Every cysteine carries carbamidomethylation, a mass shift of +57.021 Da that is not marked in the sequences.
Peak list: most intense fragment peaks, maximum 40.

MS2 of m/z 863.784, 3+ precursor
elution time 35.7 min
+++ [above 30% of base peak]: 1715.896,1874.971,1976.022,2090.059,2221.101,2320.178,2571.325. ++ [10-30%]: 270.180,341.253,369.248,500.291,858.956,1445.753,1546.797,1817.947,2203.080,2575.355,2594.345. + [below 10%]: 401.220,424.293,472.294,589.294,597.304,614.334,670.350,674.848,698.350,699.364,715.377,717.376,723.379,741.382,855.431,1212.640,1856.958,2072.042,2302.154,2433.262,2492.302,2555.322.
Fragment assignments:
674.848 → y13++
1445.753 → y14
723.379 → y14++
1546.797 → y15
858.956 → y17++
1817.947 → y18
1874.971 → y19
1976.022 → y20
2090.059 → y21
2221.101 → y22
2320.178 → y23
2433.262 → y24
270.180 → b3
369.248 → b4
500.291 → b5
614.334 → b6
715.377 → b7
670.350 → y7-NH3
741.382 → y8-NH3
1856.958 → y19-H2O
2072.042 → y21-H2O
2203.080 → y22-H2O
2302.154 → y23-H2O
597.304 → b6-NH3
698.350 → b7-NH3
855.431 → b9-H2O
341.253 → a4
472.294 → a5
401.220 → int GLVM
Best match: VGLVMNTGTGLTPHPEVQAAVNNAAK, 90%
Calculated monoisotopic mass: 2588.3381 Da
Cleavages seen: 11 of 25
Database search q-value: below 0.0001
From protein: Amidase family protein (CCNA_01384, A0A0H3C7T1)
Position in protein: 279-304
Species: Caulobacter vibrioides
Neutral mass: 2588.330 Da

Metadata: The sample originates from Caulobacter vibrioides NA1000. Sample conditions: strain: NA1000; material: whole cells. Proteins were subjected to digestion with trypsin. Instrument for these spectra: timsTOF Pro.